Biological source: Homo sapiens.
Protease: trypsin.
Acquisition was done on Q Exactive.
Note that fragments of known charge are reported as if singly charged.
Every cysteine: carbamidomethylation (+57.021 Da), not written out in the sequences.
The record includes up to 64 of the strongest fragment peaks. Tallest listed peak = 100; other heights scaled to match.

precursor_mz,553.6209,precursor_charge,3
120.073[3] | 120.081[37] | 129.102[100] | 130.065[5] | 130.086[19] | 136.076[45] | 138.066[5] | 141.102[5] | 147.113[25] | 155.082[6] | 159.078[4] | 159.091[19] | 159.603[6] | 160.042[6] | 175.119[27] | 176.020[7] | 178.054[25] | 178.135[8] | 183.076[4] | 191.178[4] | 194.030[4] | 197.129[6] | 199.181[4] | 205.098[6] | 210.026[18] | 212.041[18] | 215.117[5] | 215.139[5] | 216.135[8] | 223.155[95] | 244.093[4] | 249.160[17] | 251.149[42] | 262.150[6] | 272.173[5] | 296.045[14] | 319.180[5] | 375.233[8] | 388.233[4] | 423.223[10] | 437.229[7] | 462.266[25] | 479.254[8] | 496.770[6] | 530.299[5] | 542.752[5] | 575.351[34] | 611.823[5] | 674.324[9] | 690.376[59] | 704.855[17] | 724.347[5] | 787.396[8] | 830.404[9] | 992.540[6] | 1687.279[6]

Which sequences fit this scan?
HIWTESSKDLSISR
ID confidence: 99%
Not ruled out: none close

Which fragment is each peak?
159.091  imm W
175.119  y1
216.135  internal SK
223.155  a2
251.149  b2
262.150  y2
375.233  y3
437.229  b3
462.266  y4
496.770  y9++
542.752  b9++
575.351  y5
611.823  y11++
690.376  y6
704.855  y12++
992.540  y9

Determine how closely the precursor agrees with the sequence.
theoretical_mz=553.6214; error=-0.9 ppm.

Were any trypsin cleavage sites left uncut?
1 missed, following K8.

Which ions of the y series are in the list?
y1, y2, y3, y4, y5, y6, y9, y11 and y12.

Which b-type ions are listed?
b2, b3 and b9.